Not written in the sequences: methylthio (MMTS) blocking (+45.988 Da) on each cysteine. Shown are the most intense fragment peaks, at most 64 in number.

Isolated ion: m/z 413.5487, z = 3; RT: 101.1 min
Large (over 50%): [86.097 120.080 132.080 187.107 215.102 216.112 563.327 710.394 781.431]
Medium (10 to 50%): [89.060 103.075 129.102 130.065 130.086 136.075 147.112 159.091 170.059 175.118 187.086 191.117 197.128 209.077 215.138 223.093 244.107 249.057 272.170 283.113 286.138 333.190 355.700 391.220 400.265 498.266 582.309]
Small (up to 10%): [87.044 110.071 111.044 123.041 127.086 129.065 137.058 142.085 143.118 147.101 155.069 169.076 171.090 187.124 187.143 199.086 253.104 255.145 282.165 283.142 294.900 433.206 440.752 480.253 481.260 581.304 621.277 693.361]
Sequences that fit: {"GWDVAFYKPR": "99%"}
Calculated mass: 1237.6244 Da
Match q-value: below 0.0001
Source protein: Vacuolar membrane protease (PFF1, P38244)
Order not fixed by the main ion series: G1-W2
Fragment matches:
m/z 175.118: y1 +R
m/z 272.170: y2 +P
m/z 400.265: y3 +K
m/z 563.327: y4 +Y
m/z 282.165: y4²⁺
m/z 710.394: y5 +F
m/z 355.700: y5²⁺
m/z 781.431: y6 +A
m/z 391.220: y6²⁺
m/z 440.752: y7²⁺ +V
m/z 498.266: y8²⁺ +D
m/z 244.107: b2 +GW
m/z 255.145: y2-NH3
m/z 693.361: y5-NH3
m/z 216.112: a2
m/z 187.107: internal DV-CO
m/z 215.102: internal DV
m/z 286.138: internal DVA
m/z 433.206: internal DVAF
m/z 120.080: immonium F
m/z 136.075: immonium Y
m/z 159.091: immonium W

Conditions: The specimen is from Saccharomyces cerevisiae. Sample conditions: material: whole cell lysate, affinity pulldown eluate; medium: YPD; time: mid-exponential phase. The digesting enzyme was trypsin. Acquisition was done on Q Exactive.